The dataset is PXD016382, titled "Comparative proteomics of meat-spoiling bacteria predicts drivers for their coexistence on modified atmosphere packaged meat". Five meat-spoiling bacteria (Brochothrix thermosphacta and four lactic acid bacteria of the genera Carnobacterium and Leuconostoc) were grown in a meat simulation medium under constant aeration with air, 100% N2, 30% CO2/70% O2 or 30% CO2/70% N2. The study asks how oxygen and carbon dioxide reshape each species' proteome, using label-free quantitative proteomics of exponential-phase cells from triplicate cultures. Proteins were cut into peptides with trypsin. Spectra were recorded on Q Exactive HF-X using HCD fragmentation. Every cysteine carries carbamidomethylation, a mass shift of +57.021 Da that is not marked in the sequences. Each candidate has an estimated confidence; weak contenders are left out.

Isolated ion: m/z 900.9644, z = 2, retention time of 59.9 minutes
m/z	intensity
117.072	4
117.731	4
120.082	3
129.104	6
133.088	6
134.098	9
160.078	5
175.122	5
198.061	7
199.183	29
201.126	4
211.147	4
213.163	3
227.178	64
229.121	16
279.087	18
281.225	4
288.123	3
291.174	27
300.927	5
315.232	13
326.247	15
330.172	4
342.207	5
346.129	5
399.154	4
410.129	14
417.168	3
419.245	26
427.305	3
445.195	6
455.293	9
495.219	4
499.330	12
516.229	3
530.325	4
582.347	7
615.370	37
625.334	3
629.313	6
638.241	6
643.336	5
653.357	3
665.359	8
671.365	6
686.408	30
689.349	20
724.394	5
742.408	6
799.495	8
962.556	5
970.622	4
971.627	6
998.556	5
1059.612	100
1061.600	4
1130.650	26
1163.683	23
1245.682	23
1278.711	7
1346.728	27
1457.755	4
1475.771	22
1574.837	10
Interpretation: MM[+15.9949]MIDPPEILDPAIAK [0.55]; else M[+15.9949]MMIDPPEILDPAIAK [0.30]
Localization is not certain.
Protein match: Sugar-phosphatase (yidA, A0AAW9JZ61)
Species: Carnobacterium maltaromaticum
Annotation (top candidate): 1163.683 y11, 279.087 b2, 410.129 b3, 499.330 y5, 582.347 y11^2, 1278.711 y12, 638.241 b5, 129.104 y1-H2O, 346.129 b3-CH4SO, 201.126 y2-NH3
Probably co-isolated: LLVETDAPYLAPVPFR, 2+, precursor 901.02. Ions: 175.122 y1, 227.178 b2, 326.247 b3, 419.245 y3, 455.293 b4, 615.370 y5, 671.365 b6, 686.408 y6, 742.408 b7, 799.495 y7, 962.556 y8, 1059.612 y9, 1130.650 y10, 1245.682 y11, 1346.728 y12, 1475.771 y13, 1574.837 y14